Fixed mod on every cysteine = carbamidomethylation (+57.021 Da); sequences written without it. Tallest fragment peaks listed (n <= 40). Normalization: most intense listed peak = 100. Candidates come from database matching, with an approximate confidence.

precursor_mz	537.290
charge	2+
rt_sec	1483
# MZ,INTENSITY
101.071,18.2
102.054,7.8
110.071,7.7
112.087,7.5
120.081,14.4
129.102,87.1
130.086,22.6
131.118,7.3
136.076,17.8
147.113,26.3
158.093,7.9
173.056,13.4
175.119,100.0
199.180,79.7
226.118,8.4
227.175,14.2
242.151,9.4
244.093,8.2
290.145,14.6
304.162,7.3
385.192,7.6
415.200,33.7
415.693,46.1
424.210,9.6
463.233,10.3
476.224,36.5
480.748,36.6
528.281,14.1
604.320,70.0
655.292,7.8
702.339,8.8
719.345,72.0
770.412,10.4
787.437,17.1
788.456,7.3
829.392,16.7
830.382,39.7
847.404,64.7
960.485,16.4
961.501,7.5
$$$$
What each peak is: y1 = 175.12, a2 = 199.18, y5 = 719.35, y4 = 604.32, y6 = 847.40, y6-NH3++ = 415.69, y6-NH3 = 830.38, y7++ = 480.75, y3 = 476.22, y6-H2O++ = 415.20, Q immonium = 101.07, y6-H2O = 829.39, y7 = 960.49, y2 = 290.15, b2 = 227.18, p-H2O++ = 528.28, y6++ = 424.21, int. LQ = 242.15, int. QD = 244.09, y1-NH3 = 158.09, R-NH3 immonium = 112.09
Best hit: LLQDKWDR
Assignment confidence: 0.99
Share of listed intensity explained: 71%
Cleavages seen: 7 of 7
Order taken from the database: none

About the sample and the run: Conditions of this sample: run type: standard. Precursors were fragmented using HCD. Material: synthetic peptides.